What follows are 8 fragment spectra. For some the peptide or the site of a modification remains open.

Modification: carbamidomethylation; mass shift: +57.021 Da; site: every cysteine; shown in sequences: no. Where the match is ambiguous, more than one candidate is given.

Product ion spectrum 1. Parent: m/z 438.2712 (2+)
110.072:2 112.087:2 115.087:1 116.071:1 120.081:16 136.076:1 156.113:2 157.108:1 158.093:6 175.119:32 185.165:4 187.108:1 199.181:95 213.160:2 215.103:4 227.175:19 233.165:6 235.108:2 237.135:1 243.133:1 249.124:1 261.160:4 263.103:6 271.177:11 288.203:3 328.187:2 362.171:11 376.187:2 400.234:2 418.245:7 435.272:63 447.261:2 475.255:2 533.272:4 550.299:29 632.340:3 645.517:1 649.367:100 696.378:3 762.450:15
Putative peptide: no reliable match
Precursor neutral mass: 874.528 Da

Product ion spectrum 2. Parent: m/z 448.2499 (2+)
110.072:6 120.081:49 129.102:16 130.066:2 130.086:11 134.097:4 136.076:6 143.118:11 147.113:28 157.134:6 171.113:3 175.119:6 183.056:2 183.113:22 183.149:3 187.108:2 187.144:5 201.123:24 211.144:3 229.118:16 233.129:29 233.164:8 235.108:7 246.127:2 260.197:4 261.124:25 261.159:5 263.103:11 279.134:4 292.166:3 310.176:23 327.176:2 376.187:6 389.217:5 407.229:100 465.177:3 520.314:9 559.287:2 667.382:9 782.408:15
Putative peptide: LDFLPYK [98%]
Precursor error: +0.2 ppm
Intensity explained: 83%
Precursor neutral mass: 894.485 Da
Annotated peaks:
407.229,y3
120.081,imm(F)
233.129,PY-CO internal
147.113,y1
261.124,PY internal
201.123,a2
310.176,y2
229.118,b2
129.102,y1-H2O
782.408,y6
263.103,DF internal
130.086,y1-NH3
520.314,y4
667.382,y5
233.164,FL-CO internal
235.108,DF-CO internal
136.076,imm(Y)
376.187,b3
389.217,y3-H2O
261.159,FL internal
183.149,LP-CO internal
292.166,y2-H2O
211.144,LP internal

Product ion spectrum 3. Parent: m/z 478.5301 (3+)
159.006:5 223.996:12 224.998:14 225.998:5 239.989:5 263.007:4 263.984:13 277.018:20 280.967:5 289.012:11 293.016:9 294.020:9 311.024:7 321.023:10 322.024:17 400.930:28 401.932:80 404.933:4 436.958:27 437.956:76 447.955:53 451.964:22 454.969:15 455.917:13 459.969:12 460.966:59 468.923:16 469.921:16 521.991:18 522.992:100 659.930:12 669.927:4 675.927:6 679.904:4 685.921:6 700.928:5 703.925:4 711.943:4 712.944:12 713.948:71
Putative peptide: unassigned
Precursor neutral mass: 1432.568 Da

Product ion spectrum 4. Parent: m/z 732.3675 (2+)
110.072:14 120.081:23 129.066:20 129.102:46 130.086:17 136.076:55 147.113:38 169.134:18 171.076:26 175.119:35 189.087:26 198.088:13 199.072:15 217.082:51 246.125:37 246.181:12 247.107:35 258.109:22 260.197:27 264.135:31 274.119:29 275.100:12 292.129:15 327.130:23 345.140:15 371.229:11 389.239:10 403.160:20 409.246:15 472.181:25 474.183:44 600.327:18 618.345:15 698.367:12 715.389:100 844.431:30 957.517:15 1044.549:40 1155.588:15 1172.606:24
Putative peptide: no confident match
Precursor neutral mass: 1462.720 Da

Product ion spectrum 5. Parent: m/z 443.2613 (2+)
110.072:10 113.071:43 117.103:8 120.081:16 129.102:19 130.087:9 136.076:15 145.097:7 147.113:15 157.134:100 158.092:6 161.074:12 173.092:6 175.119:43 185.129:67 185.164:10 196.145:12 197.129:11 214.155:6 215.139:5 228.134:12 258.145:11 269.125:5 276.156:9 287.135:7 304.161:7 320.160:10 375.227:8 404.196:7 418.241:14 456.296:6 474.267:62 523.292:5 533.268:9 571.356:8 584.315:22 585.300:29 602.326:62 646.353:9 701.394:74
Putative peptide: unassigned
Precursor neutral mass: 884.508 Da

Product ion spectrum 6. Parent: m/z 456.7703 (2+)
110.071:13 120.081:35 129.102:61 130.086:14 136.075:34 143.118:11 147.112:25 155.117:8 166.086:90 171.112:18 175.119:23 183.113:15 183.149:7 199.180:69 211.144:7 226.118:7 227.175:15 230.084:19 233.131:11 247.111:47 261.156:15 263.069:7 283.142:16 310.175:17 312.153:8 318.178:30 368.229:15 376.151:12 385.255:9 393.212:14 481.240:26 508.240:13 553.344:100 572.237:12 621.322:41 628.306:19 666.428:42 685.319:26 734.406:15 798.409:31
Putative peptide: VM(ox)LPAPLR [80%]
Precursor neutral mass: 911.526 Da
Annotated peaks:
553.344,y5
247.111,b2
666.428,y6
175.119,y1
368.229,y3-NH3
183.113,b2-CH4SO
385.255,y3

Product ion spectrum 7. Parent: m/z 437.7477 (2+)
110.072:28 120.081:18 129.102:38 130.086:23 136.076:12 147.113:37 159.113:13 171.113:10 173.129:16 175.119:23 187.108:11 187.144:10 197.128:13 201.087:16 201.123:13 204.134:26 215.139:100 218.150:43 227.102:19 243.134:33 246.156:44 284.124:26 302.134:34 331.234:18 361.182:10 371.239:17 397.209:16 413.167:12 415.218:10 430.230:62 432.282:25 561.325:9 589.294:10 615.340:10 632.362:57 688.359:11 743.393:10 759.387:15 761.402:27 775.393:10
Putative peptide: LEAETLAK [99%]
Precursor error: +0.1 ppm
Intensity explained: 57%
Precursor neutral mass: 873.481 Da
Annotated peaks:
215.139,a2
632.362,y6
218.150,y2
129.102,y1-H2O
147.113,y1
302.134,AET internal
243.134,b2
761.402,y7
284.124,AET-H2O internal
432.282,y4
130.086,y1-NH3
331.234,y3
201.087,EA internal
201.123,y2-NH3
615.340,y6-NH3
743.393,y7-H2O
415.218,AETL internal
561.325,y5

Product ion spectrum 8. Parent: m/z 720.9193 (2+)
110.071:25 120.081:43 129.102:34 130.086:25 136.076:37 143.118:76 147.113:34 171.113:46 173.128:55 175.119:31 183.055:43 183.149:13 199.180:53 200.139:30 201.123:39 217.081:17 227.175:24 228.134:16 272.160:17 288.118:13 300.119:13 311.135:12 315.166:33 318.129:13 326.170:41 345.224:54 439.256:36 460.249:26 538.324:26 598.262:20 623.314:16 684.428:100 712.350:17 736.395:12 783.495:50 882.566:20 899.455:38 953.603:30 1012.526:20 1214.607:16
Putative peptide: no confident match
Precursor neutral mass: 1439.824 Da

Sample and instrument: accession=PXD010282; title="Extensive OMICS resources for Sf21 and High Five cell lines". The study covers Spodoptera frugiperda and Trichoplusia ni. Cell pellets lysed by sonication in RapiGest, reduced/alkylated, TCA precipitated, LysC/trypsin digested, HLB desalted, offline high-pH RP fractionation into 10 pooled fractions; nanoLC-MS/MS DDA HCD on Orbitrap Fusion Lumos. Protease for the digest: trypsin. Note that fragments of known charge are reported as if singly charged.